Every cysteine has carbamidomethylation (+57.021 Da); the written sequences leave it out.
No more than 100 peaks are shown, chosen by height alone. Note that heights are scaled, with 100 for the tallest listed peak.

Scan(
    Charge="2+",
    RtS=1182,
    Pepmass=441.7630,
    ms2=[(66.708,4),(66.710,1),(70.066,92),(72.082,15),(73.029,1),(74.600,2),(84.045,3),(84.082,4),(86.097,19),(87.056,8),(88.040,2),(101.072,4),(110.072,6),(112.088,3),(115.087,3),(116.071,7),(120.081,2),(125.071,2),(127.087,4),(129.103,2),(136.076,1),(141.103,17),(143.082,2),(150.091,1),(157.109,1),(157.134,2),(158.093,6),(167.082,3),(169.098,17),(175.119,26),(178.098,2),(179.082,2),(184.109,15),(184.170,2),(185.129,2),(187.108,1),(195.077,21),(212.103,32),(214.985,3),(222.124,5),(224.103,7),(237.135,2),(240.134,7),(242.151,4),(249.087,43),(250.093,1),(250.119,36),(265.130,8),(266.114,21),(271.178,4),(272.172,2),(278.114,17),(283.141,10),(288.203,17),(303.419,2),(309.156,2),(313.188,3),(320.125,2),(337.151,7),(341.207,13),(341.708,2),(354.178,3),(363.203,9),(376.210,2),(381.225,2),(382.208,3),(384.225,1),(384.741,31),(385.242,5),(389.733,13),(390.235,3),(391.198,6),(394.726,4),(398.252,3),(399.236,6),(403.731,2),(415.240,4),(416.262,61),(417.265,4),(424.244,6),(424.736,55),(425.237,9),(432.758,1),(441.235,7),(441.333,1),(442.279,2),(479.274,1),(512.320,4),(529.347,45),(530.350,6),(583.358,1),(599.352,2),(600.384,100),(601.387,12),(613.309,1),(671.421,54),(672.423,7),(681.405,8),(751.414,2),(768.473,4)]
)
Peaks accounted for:
mz,ion
175.119,y1
288.203,y2
416.262,y3
529.347,y4
600.384,y5
671.421,y6
768.473,y7
384.741,y7²⁺
212.103,b2
283.141,b3
354.178,b4
157.109,y1-H2O
158.093,y1-NH3
271.178,y2-NH3
398.252,y3-H2O
399.236,y3-NH3
512.320,y4-NH3
583.358,y5-NH3
195.077,b2-NH3
265.130,b3-H2O
266.114,b3-NH3
337.151,b4-NH3
87.056,a1
184.109,a2
432.758,precursor-H2O²⁺
115.087,internal-AA-CO
141.103,internal-PA-CO
143.082,internal-AA
157.134,internal-AL-CO
169.098,internal-PA
185.129,internal-AL
240.134,internal-PAA
242.151,internal-LQ
313.188,internal-ALQ
384.225,internal-AALQ
70.066,imm. P
84.045,imm. Q-NH3
86.097,imm. L/I
101.072,imm. Q
112.088,imm. R-NH3
385.242,y7²⁺+i
417.265,y3+i
530.350,y4+i
601.387,y5+i
672.423,y6+i
Match: NPAALQLR (prob. 0.99)
Chemical formula: C38H67N13O11 | Monoisotopic mass: 881.5083 Da | Error: +3.6 ppm | Matched intensity: 67% | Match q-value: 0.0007 | Protein match: Protein QmcA (NITINOP_1306, A0A0S4KSJ5) | Location: 214-221 | Protein's organism: Candidatus Nitrospira | Residues the ladder does not order: none

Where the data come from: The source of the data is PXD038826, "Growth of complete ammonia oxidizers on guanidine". The sample was taken from Candidatus Nitrospira inopinata. Protease: trypsin. Peptides were fragmented with HCD and the spectra were recorded on Q Exactive HF.